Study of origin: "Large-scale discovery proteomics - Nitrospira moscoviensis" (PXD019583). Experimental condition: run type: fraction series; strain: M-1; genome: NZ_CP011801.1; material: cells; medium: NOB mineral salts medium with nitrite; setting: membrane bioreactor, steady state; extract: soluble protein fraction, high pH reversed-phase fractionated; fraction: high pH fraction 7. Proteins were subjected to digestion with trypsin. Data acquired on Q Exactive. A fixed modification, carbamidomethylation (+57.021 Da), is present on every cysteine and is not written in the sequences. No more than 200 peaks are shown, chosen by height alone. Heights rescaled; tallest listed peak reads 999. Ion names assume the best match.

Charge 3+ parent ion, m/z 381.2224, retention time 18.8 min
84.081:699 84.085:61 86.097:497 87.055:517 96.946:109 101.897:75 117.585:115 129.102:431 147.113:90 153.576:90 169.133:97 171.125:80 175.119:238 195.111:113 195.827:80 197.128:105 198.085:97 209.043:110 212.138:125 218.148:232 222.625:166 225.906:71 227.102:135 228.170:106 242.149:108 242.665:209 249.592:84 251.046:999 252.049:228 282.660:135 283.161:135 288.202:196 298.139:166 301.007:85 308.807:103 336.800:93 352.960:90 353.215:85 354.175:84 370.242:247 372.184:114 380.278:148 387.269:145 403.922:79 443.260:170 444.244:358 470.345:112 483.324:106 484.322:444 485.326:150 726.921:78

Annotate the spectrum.
147.11 (y1), 218.15 (y2), 444.24 (y4), 222.63 (y4(2+)), 370.24 (b3), 483.32 (b4), 129.10 (y1-18), 353.22 (b3-17), 298.14 (internal PEA), 84.08 (imm(K-17)), 86.10 (imm(L/I)), 87.06 (imm(N))

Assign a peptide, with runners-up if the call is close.
KIQITNPEAK
Confidence: 0.99
Alternatives: none

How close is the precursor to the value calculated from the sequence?
Error in ppm: -4.3 (calculated m/z 381.2240).

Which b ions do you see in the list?
b3 and b4.

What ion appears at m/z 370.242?
The peak at m/z 370.242 is b3: the first 3 residues (KIQ), charge 1+.